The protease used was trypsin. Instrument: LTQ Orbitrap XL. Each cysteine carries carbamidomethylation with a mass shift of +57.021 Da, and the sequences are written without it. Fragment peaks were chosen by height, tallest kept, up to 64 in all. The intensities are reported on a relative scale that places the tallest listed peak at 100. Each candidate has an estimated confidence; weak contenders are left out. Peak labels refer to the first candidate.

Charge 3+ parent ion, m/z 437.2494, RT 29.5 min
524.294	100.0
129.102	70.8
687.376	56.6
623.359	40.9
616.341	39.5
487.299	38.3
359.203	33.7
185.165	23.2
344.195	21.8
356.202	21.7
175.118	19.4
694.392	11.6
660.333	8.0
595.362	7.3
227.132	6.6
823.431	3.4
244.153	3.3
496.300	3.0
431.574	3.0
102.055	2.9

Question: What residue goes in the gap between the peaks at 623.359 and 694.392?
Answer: For a gap of 71.033, the match is alanine (A), with residue mass 71.037.

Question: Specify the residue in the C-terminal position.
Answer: Arginine (R).

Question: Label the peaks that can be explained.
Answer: 175.12 y1 +R; 359.20 y3 +SP; 487.30 y4 +K; 244.15 y4^2; 616.34 y5 +E; 687.38 y6 +A; 344.20 y6^2; 356.20 b3 +RQA; 227.13 b4^2 +P; 524.29 b5 +A; 623.36 b6 +V; 694.39 b7 +A; 823.43 b8 +E; 496.30 a5; 595.36 a6; 431.57 parent-NH3^3; 102.06 Imm-E

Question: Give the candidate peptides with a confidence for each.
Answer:
* RQAPAVAEKSPR - confident

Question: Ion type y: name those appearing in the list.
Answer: y1, y3, y4, y5 and y6.

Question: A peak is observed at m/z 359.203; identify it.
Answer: The identity of the m/z 359.203 peak is y3: the last 3 residues (SPR), charge 1+.

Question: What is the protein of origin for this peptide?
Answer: Transcriptional regulator MvaT, P16 subunit (PP_3693, Q88GM8), residues 65 to 76.